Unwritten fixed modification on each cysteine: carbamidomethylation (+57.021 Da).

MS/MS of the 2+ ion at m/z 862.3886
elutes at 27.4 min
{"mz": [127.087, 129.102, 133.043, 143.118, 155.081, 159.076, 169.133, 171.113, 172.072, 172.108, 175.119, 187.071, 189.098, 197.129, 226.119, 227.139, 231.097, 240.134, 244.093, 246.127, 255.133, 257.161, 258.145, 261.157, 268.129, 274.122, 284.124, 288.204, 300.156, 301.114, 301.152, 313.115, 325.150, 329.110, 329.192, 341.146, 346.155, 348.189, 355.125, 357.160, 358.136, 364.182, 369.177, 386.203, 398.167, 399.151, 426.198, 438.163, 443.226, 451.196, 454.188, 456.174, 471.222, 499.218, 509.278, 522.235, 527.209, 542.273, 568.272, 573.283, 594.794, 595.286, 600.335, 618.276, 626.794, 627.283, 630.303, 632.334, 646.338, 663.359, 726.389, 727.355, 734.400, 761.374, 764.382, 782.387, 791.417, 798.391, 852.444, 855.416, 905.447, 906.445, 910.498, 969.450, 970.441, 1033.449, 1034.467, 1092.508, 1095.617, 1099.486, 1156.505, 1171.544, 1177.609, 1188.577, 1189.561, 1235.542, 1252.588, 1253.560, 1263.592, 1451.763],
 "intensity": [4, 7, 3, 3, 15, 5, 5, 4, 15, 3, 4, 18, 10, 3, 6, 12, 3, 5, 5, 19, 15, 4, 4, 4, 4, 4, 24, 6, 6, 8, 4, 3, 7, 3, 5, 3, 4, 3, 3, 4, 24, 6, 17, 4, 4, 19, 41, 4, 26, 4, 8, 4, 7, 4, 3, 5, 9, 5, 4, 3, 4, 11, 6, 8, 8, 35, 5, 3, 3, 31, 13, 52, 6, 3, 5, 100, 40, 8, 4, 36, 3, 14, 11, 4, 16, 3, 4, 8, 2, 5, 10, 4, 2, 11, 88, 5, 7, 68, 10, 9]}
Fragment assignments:
- 175.119: y1 +R
- 329.192: y3 +GP
- 573.283: y5 +PM(ox)
- 630.303: y6 +G
- 727.355: y7 +P
- 798.391: y8 +A
- 855.416: y9 +G
- 970.441: y10 +N(deam)
- 1099.486: y11 +E
- 1156.505: y12 +G
- 1253.560: y13 +P
- 627.283: y13 2+
- 187.071: b2 +GE
- 301.114: b3 +N
- 358.136: b4 +G
- 471.222: b5 +L
- 568.272: b6 +P
- 663.359: y7-CH4SO
- 734.400: y8-CH4SO
- 791.417: y9-CH4SO
- 906.445: y10-CH4SO
- 1092.508: y12-CH4SO
- 1189.561: y13-CH4SO
- 1235.542: y13-H2O
- 595.286: y13-CH4SO 2+
- 618.276: y13-H2O 2+
- 454.188: b5-NH3
- 159.076: a2
- 443.226: a5
- 226.119: int(GAP)
- 244.093: int(N(deam)GA)
- 284.124: int(PGE)
- 341.146: int(N(deam)GAP)
- 399.151: int(PGEN(deam))
- 456.174: int(PGEN(deam)G)
- 527.209: int(PGEN(deam)GA)
ID: GENGLPGEN(deam)GAPGPM(ox)GPR, probability 0.90; else GENGLPGEN(deam)GAPGP(ox)MGPR, probability 0.10
Localization is not certain.
Mods: deamidation on N9 and oxidation on M15; Monoisotopic mass: 1722.7631 Da; Explained intensity: 56%; Cleavages seen: 14 of 17; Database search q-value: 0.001; Source protein: Collagen type III alpha 1 chain (COL3A1, A0A8C0MYN9); Location: 285-302; Protein's organism: Canis lupus; Measured neutral mass: 1722.763 Da; Residues whose order the peaks leave open: G1-E2, P14-M15, G16-P17

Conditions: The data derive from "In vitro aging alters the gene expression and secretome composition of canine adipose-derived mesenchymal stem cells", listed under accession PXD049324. Sample species: Canis lupus familiaris. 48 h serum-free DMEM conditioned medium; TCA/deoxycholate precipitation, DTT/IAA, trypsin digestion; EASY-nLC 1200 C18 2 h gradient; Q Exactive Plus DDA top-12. Digested with trypsin. Instrument: Q Exactive Plus.